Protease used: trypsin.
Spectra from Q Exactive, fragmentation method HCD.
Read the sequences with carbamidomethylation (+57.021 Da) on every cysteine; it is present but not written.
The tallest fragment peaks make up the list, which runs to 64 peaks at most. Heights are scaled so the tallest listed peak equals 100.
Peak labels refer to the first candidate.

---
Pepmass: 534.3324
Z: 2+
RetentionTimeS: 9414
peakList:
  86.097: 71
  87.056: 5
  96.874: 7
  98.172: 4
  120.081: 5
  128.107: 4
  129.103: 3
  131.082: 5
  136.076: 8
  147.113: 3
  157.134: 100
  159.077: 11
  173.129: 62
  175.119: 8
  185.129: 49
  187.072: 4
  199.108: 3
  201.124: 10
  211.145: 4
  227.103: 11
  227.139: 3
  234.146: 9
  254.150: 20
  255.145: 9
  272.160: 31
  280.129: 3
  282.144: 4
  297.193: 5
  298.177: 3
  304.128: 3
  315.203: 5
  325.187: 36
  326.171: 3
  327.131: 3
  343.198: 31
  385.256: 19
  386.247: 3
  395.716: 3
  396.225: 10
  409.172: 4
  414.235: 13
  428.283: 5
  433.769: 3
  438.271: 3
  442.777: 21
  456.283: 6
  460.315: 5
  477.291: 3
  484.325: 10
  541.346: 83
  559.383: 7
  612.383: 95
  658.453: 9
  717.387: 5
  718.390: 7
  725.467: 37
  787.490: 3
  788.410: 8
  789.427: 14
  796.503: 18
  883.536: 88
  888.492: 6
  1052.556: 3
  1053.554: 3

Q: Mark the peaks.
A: 157.134 -> a2, 612.383 -> y6, 883.536 -> y9, 541.346 -> y5, 86.097 -> L/I immonium, 173.129 -> int(IS-CO), 185.129 -> b2, 725.467 -> y7, 325.187 -> b4-H2O, 343.198 -> b4, 272.160 -> b3, 254.150 -> b3-H2O, 385.256 -> y3, 159.077 -> int(SA), 201.124 -> int(IS), 484.325 -> y4, 255.145 -> y2-NH3, 175.119 -> y1, 456.283 -> b5, 315.203 -> a4, 131.082 -> int(SA-CO), 211.145 -> int(LP), 438.271 -> b5-H2O

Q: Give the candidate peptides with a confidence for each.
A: AISALAGVLPR
ID confidence: very high

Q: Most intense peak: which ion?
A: Identity of m/z 157.134: a2 - the first 2 residues (AI), charge 1+, minus CO.

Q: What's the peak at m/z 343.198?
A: The peak at m/z 343.198 is assigned to b4, which represents the first 4 residues (AISA), charge 1+.